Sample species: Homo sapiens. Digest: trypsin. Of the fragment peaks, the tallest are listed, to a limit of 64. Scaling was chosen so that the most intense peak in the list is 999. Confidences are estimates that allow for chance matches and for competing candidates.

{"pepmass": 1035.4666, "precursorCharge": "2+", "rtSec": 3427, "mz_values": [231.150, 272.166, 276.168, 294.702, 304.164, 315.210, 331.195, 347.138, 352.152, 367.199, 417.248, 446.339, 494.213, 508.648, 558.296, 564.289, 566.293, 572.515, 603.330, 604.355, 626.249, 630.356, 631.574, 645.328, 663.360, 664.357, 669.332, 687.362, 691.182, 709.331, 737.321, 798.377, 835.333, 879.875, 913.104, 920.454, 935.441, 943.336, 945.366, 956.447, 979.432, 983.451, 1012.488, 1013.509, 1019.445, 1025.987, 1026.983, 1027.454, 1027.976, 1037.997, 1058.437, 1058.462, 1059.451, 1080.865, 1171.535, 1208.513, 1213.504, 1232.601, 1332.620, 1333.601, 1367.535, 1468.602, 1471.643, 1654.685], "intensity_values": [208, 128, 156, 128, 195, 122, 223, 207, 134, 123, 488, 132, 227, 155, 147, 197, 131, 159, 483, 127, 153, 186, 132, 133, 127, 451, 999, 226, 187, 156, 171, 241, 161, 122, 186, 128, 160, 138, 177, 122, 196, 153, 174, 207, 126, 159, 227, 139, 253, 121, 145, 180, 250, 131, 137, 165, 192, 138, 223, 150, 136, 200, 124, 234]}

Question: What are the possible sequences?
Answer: (cam)-TMGFC(cam)YQILTEPNADPR (0.90)

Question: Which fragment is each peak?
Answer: 669.33 is y(6)+, 798.38 is y(7)+, 494.21 is b(4)+, 347.14 is b(3)+, 945.37 is b(7)+, 1012.49 is y(9)+, 1058.44 is b(8)+, 1171.54 is b(9)+, 956.45 is y(16)++